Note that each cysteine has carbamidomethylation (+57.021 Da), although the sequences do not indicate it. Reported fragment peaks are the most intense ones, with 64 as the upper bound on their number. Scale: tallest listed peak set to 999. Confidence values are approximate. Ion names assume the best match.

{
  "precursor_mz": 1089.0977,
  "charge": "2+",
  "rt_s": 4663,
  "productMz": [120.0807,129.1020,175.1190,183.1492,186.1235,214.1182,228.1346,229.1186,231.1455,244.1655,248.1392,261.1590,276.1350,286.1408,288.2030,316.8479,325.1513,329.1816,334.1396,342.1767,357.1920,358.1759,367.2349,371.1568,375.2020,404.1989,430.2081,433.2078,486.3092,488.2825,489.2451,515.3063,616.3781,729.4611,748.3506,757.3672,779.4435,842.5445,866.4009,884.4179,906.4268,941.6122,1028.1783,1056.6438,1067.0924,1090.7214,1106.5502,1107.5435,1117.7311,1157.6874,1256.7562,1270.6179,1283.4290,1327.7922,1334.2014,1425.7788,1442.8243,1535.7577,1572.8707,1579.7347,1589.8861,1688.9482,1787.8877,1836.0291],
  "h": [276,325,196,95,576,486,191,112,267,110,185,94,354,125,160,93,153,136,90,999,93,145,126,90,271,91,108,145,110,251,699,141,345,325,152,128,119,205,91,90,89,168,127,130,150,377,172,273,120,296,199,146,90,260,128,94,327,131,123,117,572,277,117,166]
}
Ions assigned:
488.2825 → y4
616.3781 → y5 +K
729.4611 → y6 +I
842.5445 → y7 +I
941.6122 → y8 +V
1056.6438 → y9 +D
1157.6874 → y10 +T
1256.7562 → y11 +V
1327.7922 → y12 +A
1442.8243 → y13 +D
1589.8861 → y14 +F
1688.9482 → y15 +V
1836.0291 → y16 +F
214.1182 → b2 +NV
342.1767 → b3 +Q
489.2451 → b4 +F
129.1020 → y1-H2O
1572.8707 → y14-NH3
325.1513 → b3-NH3
186.1235 → a2
228.1346 → VQ internal
248.1392 → QF-CO internal
276.1350 → QF internal
286.1408 → DAV internal
334.1396 → FDA internal
375.2020 → VQF internal
433.2078 → VFDA internal
120.0807 → imm(F)
Candidate peptides:
1) NVQFVFDAVTDVIIKNNLK - 0.99
Error: -3.8 ppm
Cleavages seen: 14 of 18
Order not fixed by the main ion series: N1-V2, N16-K19

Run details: The analysed material came from Homo sapiens. Conditions of this sample: clinical group: histologically normal; time: adult; material: natural killer cells; extract: basic reversed-phase peptide fractionation; method: basic reversed-phase fractionation, LTQ Orbitrap Elite; fraction: 01. Digestion protease: trypsin. The fragments were produced by HCD.